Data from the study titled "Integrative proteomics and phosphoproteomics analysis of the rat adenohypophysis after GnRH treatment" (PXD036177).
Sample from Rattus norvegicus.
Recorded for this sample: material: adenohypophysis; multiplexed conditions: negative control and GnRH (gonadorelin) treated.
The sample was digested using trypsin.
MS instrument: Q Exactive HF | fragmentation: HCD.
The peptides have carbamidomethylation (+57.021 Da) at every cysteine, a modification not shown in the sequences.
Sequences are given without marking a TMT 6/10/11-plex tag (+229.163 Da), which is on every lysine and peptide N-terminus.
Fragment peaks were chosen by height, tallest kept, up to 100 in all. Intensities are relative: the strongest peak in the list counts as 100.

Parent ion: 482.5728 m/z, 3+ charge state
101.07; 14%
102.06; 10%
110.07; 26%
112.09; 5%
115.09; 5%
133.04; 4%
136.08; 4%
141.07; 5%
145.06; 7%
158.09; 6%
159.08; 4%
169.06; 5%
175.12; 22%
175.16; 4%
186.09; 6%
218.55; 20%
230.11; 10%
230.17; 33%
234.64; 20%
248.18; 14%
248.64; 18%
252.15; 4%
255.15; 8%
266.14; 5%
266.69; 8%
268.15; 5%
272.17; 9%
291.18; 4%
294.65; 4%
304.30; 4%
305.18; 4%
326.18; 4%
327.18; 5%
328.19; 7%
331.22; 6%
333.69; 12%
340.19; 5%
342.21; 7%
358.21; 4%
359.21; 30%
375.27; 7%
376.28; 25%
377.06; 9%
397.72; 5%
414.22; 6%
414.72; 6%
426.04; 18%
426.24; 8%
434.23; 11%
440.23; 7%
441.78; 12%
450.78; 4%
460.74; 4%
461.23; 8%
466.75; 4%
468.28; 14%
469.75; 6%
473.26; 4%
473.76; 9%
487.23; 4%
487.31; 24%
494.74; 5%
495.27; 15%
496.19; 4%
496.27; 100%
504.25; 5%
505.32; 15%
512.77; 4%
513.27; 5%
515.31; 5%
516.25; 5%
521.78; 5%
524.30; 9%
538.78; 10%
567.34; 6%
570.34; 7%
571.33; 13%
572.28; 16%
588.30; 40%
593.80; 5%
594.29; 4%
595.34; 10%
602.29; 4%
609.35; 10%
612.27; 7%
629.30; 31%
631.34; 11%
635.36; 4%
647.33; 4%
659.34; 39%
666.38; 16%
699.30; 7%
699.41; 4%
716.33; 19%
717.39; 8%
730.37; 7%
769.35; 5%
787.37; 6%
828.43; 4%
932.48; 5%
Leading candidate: M[+15.9949]GPGAASGGERPN (confidence 85%) or MGP[+15.9949]GAASGGERPN (confidence 15%)
The doubt is over which residue is modified.
Elemental formula: C55[13C]4H97N18[15N]O21S; Calculated monoisotopic mass: 1444.6932 Da; Mass error: +2.4 ppm; Cleavages seen: 7 of 12; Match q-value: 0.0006; Precursor neutral mass: 1444.697 Da; Termini: one end was not made by the enzyme
Peak identities for the leading candidate: 102.06 = imm E; 112.09 = imm R-NH3; 230.11 = y2; 230.17 = whole tag; 434.23 = b2; 513.27 = b3-H2O; 524.30 = b4-CH4SO; 572.28 = y5; 588.30 = b4; 595.34 = b5-CH4SO; 612.27 = y6-NH3; 629.30 = y6; 659.34 = b5; 666.38 = b6-CH4SO; 699.30 = y7-NH3; 716.33 = y7; 730.37 = b6; 769.35 = y8-H2O; 787.37 = y8